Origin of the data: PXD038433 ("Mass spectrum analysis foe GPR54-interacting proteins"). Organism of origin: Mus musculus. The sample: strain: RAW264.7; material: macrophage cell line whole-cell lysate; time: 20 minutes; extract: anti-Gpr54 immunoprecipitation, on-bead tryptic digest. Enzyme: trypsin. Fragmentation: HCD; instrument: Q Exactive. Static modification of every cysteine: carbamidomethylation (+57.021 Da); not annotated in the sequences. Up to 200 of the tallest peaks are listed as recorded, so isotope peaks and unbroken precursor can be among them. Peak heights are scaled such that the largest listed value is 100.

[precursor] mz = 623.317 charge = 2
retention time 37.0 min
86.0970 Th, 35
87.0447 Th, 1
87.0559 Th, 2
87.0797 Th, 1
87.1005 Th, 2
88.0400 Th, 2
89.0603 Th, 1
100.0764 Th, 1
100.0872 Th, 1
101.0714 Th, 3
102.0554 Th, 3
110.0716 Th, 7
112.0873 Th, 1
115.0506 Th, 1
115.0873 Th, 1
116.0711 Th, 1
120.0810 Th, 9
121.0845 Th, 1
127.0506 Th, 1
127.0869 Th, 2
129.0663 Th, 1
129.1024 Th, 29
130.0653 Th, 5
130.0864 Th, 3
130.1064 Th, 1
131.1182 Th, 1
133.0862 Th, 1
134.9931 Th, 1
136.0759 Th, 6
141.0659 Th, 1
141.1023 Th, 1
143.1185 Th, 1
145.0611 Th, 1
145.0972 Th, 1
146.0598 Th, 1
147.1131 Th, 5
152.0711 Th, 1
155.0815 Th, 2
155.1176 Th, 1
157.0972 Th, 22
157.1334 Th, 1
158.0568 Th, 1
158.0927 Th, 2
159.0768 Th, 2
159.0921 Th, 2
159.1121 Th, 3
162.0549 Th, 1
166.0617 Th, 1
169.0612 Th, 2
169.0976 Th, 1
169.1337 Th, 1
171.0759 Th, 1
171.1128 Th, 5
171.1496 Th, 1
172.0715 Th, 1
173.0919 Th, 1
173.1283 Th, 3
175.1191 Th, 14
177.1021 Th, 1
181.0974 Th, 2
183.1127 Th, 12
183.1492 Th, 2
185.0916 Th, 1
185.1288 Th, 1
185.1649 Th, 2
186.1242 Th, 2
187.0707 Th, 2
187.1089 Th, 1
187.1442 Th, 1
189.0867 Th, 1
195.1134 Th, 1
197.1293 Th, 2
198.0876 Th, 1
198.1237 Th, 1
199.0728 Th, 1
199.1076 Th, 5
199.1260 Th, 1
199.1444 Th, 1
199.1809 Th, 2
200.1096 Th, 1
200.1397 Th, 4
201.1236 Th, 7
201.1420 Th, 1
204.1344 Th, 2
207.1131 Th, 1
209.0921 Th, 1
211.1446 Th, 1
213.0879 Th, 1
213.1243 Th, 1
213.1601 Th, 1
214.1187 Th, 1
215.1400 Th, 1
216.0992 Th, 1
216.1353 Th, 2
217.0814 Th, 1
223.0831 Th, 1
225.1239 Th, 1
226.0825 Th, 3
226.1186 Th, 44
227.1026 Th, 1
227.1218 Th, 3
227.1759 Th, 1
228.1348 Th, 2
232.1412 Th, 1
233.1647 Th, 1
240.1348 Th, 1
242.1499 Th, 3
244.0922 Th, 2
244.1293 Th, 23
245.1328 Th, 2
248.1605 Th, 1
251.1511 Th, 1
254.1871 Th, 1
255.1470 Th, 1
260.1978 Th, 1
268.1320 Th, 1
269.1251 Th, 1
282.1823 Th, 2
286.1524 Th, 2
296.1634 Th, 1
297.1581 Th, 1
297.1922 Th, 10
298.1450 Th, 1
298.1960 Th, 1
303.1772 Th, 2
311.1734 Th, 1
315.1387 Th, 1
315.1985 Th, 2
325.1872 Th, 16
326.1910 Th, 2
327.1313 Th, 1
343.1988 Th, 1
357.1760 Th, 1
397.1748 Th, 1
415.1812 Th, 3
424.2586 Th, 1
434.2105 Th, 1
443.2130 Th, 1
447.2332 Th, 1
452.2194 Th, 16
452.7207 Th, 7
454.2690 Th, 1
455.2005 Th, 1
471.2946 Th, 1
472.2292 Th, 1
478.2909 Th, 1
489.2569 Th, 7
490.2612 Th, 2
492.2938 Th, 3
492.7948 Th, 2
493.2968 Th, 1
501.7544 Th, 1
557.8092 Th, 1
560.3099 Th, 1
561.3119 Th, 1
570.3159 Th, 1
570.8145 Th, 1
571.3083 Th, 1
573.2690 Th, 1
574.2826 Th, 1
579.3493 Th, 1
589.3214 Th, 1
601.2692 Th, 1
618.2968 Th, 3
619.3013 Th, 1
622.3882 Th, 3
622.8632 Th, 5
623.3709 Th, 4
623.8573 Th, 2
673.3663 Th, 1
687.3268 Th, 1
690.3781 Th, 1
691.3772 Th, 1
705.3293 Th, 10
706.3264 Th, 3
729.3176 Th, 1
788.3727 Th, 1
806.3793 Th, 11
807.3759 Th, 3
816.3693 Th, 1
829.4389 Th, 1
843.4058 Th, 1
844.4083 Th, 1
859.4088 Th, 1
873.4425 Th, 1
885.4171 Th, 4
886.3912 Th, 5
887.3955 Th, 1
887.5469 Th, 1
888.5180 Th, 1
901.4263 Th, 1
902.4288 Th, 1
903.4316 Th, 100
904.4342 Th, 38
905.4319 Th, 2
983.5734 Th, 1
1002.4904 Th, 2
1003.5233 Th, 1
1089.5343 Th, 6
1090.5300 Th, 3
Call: (carb)-LSVPTSEWQR [0.85]
Modifications: carbamylation on the N-terminus
Molecular formula: C54H84N16O18
Backbone bonds with an ion: 9 of 9
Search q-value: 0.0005
Precursor neutral mass: 1244.619 Da
Order not shown by the fragments: none
Annotated peaks: 175.1191 y(1)+ | 303.1772 y(2)+ | 489.2569 y(3)+ | 618.2968 y(4)+ | 705.3293 y(5)+ | 806.3793 y(6)+ | 903.4316 y(7)+ | 452.2194 y(7)++ | 501.7544 y(8)++ | 1089.5343 y(9)+ | 157.0972 b(1)+ | 244.1293 b(2)+ | 343.1988 b(3)+ | 158.0927 y(1)-NH3+ | 286.1524 y(2)-NH3+ | 472.2292 y(3)-NH3+ | 601.2692 y(4)-NH3+ | 687.3268 y(5)-H2O+ | 788.3727 y(6)-H2O+ | 885.4171 y(7)-H2O+ | 443.2130 y(7)-H2O++ | 226.1186 b(2)-H2O+ | 325.1872 b(3)-H2O+ | 129.1024 a(1)+ | 216.1353 a(2)+ | 159.1121 internal SV-CO | 169.0976 internal SV-H2O | 169.1337 internal VP-CO | 171.0759 internal TS-H2O | 171.1128 internal PT-CO | 181.0974 internal PT-H2O | 187.1089 internal SV | 189.0867 internal TS | 197.1293 internal VP | 199.0728 internal SE-H2O | 199.1076 internal PT | 217.0814 internal SE | 415.1812 internal PTSE | 729.3176 internal PTSEWQ | 86.0970 imm. L/I | 101.0714 imm. Q | 102.0554 imm. E | 112.0873 imm. R-NH3 | 159.0921 imm. W | 130.1064 a(1)+ 13C | 227.1218 b(2)-H2O+ 13C | 245.1328 b(2)+ 13C | 326.1910 b(3)-H2O+ 13C | 452.7207 y(7)++ 13C | 490.2612 y(3)+ 13C | 619.3013 y(4)+ 13C | 706.3264 y(5)+ 13C | 807.3759 y(6)+ 13C | 904.4342 y(7)+ 13C | 905.4319 y(7)+ 13C2 | 1090.5300 y(9)+ 13C